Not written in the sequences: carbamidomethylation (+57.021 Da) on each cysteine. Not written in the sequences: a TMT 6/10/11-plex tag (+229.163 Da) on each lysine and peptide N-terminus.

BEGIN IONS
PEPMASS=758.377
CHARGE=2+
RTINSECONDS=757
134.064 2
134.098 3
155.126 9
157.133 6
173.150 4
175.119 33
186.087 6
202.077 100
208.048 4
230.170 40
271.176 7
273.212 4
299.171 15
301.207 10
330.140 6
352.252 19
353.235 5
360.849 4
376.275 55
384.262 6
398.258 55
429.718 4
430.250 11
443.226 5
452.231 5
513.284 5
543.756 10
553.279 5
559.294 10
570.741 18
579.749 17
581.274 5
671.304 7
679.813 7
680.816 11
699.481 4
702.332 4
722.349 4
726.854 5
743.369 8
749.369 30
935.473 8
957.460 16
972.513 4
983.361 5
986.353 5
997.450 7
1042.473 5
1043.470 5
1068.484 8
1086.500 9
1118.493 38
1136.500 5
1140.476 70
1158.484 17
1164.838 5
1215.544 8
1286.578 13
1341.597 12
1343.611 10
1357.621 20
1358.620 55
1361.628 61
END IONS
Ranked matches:
1. AEEYGSHDK + a sodium ion in place of a proton (+21.982 Da) (site open) [90%]
Neutral mass: 1514.739 Da
Ion assignments:
  376.275 y1
  513.284 y2
  957.460 y6
  1086.500 y7
  543.756 y7²⁺
  1215.544 y8
  301.207 b1
  430.250 b2
  559.294 b3
  722.349 b4
  1140.476 b8
  570.741 b8²⁺
  1068.484 y7-H2O
  273.212 a1
  749.369 p-H2O²⁺
  230.170 intact tag

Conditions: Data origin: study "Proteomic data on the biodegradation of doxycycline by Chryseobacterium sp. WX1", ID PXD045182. This sample is of Chryseobacterium sp. P567 origin. Experimental condition: strain: WX1; material: cells; time: 24 h; medium: doxycycline degradation medium. Protein digestion was performed with trypsin. The instrument in this experiment was Orbitrap Exploris 480; ions were fragmented by HCD.